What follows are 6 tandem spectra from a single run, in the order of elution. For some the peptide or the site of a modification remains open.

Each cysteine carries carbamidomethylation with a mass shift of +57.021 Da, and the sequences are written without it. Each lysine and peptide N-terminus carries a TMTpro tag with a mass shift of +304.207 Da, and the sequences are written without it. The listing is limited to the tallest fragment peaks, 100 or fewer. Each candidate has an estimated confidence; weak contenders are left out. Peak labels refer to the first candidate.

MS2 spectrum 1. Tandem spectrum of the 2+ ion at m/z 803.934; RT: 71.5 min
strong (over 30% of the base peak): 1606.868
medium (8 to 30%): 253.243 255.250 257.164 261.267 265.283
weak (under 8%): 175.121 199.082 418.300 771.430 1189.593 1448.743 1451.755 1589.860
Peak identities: 175.121 -> y_1 +R, 1189.593 -> y_11, 418.300 -> b_1 +I, 1606.868 -> precursor
First choice: ISASLQSQSPER
Estimated probability: 0.60
Alternative assignments: something unlisted (prob. 0.40)

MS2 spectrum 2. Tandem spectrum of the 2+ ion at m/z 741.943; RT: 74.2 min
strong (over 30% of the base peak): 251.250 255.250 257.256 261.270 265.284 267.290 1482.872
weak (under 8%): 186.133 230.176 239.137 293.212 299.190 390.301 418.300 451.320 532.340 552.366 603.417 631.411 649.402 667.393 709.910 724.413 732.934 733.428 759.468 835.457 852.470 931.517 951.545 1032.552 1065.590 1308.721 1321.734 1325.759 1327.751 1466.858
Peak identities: 451.320 -> y_1 +K, 552.366 -> y_2 +T, 667.393 -> y_3 +D, 724.413 -> y_4 +G, 852.470 -> y_5 +Q, 951.545 -> y_6 +V, 1065.590 -> y_7 +N, 418.300 -> b_1 +L, 532.340 -> b_2 +N, 631.411 -> b_3 +V, 759.468 -> b_4 +Q, 931.517 -> b_6 +GD, 1032.552 -> b_7 +T, 835.457 -> y_5-NH3, 390.301 -> a_1, 603.417 -> a_3, 732.934 -> precursor-H2O++, 733.428 -> precursor-NH3++, 1482.872 -> precursor
First choice: LNVQGDTK
Estimated probability: 0.90
Alternative assignments: nothing close

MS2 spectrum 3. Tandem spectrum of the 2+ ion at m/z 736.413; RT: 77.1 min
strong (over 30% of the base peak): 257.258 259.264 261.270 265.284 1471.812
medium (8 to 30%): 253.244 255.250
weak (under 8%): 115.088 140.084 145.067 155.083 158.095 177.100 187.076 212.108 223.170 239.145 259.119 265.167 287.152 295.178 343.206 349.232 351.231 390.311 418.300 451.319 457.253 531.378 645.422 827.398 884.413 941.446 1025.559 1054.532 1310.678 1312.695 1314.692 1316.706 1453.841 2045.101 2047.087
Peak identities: 343.206 -> y_3 +APR, 457.253 -> y_5 +GG, 827.398 -> y_9, 884.413 -> y_10 +G, 941.446 -> y_11 +G, 1054.532 -> y_12 +L, 418.300 -> b_1 +L, 531.378 -> b_2 +L, 645.422 -> b_4 +GG, 158.095 -> y_1-NH3, 390.311 -> a_1, 1471.812 -> precursor
First choice: LLGGPGSEGGAPR
Estimated probability: 0.90
Alternative assignments: nothing close

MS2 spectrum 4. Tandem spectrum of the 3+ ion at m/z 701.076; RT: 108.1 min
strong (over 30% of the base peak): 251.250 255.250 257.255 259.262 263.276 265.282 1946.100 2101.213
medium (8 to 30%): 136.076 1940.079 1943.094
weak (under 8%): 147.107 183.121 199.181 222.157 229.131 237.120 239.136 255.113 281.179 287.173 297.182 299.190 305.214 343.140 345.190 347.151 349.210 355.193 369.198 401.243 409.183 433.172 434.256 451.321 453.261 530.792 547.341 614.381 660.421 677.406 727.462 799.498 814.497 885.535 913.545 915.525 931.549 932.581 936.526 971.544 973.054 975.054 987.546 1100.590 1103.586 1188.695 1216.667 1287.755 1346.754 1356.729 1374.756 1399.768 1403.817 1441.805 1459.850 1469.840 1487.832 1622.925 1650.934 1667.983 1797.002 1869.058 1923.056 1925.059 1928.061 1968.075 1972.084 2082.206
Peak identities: 451.321 -> y_1 +K, 614.381 -> y_2 +Y, 727.462 -> y_3 +L, 814.497 -> y_4 +S, 885.535 -> y_5 +A, 1441.805 -> y_10, 1667.983 -> y_12 +LI, 434.256 -> b_1 +E, 547.341 -> b_2 +L, 660.421 -> b_3 +I, 931.549 -> b_5 +RD, 530.792 -> b_6++ +E, 1216.667 -> b_8 +GV, 1374.756 -> b_10 +AS, 1487.832 -> b_11 +L, 1650.934 -> b_12 +Y, 799.498 -> b_4-NH3, 913.545 -> b_5-H2O, 1100.590 -> b_7-NH3, 1356.729 -> b_10-H2O, 1469.840 -> b_11-H2O, 1188.695 -> a_8, 1346.754 -> a_10, 2101.213 -> precursor, 136.076 -> Y immonium, 305.214 -> intact tag
First choice: ELIRDEGVASLYK
Estimated probability: 0.90
Alternative assignments: nothing close

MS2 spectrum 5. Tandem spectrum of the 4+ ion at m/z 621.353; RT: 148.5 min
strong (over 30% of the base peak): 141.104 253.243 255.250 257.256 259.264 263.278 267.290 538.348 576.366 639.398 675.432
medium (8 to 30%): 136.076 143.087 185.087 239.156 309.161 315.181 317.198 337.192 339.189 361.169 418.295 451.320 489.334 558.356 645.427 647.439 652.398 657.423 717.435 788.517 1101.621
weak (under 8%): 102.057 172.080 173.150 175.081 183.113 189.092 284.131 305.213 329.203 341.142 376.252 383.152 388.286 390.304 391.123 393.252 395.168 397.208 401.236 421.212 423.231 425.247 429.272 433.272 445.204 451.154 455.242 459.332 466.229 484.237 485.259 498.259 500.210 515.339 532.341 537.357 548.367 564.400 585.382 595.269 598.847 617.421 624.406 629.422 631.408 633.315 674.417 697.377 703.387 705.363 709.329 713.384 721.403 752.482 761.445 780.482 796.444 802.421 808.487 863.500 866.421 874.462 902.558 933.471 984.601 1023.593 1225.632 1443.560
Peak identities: 451.320 -> y_1 +K, 538.348 -> y_2 +S, 639.398 -> y_3 +T, 752.482 -> y_4 +L, 418.295 -> b_1 +L, 489.334 -> b_2 +A, 576.366 -> b_3 +S, 675.432 -> b_4 +V, 788.517 -> b_5 +L, 902.558 -> b_6 +N, 863.500 -> y_5-H2O, 558.356 -> b_3-H2O, 657.423 -> b_4-H2O, 1101.621 -> b_8-NH3, 390.304 -> a_1, 548.367 -> a_3, 647.439 -> a_4, 397.208 -> internal-DPAL, 484.237 -> internal-PALDS, 305.213 -> intact tag
First choice: LASVLNTDPALDSELTSK
Estimated probability: 0.99
Alternative assignments: nothing close

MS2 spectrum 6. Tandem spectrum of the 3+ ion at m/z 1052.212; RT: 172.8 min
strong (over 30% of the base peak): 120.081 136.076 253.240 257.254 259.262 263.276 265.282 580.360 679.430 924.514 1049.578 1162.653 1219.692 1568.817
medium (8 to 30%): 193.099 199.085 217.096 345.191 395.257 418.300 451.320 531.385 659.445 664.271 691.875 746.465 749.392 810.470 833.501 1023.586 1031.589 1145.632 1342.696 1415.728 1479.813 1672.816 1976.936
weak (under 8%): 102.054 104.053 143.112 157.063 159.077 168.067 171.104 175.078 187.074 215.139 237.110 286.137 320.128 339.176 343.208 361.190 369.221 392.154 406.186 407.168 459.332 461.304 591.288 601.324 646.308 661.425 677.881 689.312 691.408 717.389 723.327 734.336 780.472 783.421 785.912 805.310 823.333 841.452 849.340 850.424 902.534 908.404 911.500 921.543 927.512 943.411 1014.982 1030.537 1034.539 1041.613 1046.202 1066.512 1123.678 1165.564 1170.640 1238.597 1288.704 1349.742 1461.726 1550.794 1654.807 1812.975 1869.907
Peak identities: 451.320 -> y_1 +K, 580.360 -> y_2 +E, 679.430 -> y_3 +V, 810.470 -> y_4 +M, 924.514 -> y_5 +N, 1023.586 -> y_6 +V, 1170.640 -> y_7 +F, 1342.696 -> y_9 +GD, 418.300 -> b_1 +I, 531.385 -> b_2 +L, 659.445 -> b_3 +Q, 746.465 -> b_4 +S, 833.501 -> b_5 +S, 1049.578 -> b_7 +SE, 1162.653 -> b_8 +I, 1219.692 -> b_9 +G, 1568.817 -> b_12 +YDA, 661.425 -> y_3-H2O, 902.534 -> b_6-H2O, 1031.589 -> b_7-H2O, 1145.632 -> b_8-NH3, 1550.794 -> b_12-H2O, 1046.202 -> precursor-H2O+++, 286.137 -> internal-LGD, 102.054 -> E immonium, 104.053 -> M immonium, 120.081 -> F immonium, 136.076 -> Y immonium
First choice: ILQSSSEIGYDAMLGDFVNMVEK
Estimated probability: 0.99
Alternative assignments: nothing close

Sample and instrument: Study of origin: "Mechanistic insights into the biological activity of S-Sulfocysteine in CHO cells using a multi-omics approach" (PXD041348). The sample is from Cricetulus griseus. Sample details: run type: fraction series; strain: CHO-K1 GS; material: cells; extract: tryptic peptides, high pH reversed-phase fraction; fraction: fraction 3. The protease here was trypsin. Instrument = timsTOF Pro.